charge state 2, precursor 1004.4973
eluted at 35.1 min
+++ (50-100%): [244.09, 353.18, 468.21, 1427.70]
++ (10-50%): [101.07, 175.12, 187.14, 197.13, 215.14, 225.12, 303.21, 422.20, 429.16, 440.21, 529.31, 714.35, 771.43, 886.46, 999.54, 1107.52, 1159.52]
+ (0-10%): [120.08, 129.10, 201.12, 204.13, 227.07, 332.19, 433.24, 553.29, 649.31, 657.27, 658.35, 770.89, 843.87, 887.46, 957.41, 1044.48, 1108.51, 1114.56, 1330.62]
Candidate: (-17.03)-QIQDIPTDDIDLEPEKR [very high, 99%]
Monoisotopic mass: 2006.9797 Da; Precursor error: +0.2 ppm; Intensity explained: 72%; Source protein: DmX-like protein 2 (DMXL2, Q8TDJ6); Residues: 1473-1489; Species: Homo sapiens; Order not fixed by the main ion series: Q1-I2, P6-D9, P14-E15
Peak assignments:
175.12 y1
303.21 y2
529.31 y4
658.35 y5
771.43 y6
886.46 y7
999.54 y8
1427.70 y12
714.35 y12^2
225.12 b2
353.18 b3
468.21 b4
197.13 a2
440.21 a4
244.09 int QD
429.16 int PTDD
657.27 int PTDDID
101.07 immonium Q

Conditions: Sample source (organism): Homo sapiens. Sample details: run type: fraction series; material: post-mortem brain tissue; clinical group: dementia; fraction: ERLIC fraction 18. The spectra were recorded with HCD fragmentation.